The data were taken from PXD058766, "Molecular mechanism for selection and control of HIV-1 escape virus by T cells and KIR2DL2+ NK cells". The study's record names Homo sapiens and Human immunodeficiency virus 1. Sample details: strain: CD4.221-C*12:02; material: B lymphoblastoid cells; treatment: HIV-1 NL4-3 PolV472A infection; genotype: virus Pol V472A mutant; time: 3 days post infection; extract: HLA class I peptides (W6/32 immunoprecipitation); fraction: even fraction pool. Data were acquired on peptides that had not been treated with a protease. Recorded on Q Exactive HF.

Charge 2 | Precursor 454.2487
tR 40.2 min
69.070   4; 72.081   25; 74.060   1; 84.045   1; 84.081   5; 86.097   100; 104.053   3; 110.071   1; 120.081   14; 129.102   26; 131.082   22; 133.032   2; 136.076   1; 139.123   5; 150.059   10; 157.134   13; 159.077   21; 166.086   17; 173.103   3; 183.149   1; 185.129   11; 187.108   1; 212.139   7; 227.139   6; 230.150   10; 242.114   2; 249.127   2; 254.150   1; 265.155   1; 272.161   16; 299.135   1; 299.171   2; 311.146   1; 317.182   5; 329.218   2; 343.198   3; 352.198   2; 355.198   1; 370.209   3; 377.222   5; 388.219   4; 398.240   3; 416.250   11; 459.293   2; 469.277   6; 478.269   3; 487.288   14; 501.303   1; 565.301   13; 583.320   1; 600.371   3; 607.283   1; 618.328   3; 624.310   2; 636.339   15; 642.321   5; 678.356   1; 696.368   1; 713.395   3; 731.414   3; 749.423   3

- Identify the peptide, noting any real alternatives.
  1. SAIASTKVM | almost certain

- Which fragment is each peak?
  150.059 = y1, 249.127 = y2, 377.222 = y3, 478.269 = y4, 565.301 = y5, 636.339 = y6, 749.423 = y7, 159.077 = b2, 272.161 = b3, 343.198 = b4, 618.328 = y6-H2O, 731.414 = y7-H2O, 254.150 = b3-H2O, 131.082 = a2, 157.134 = int. AI-CO, 185.129 = int. AI, 212.139 = int. TK-H2O, 230.150 = int. TK, 299.171 = int. STK-H2O, 317.182 = int. STK, 329.218 = int. TKV, 388.219 = int. ASTK, 416.250 = int. STKV, 72.081 = V immonium, 74.060 = T immonium, 84.081 = K-NH3 immonium, 86.097 = L/I immonium, 104.053 = M immonium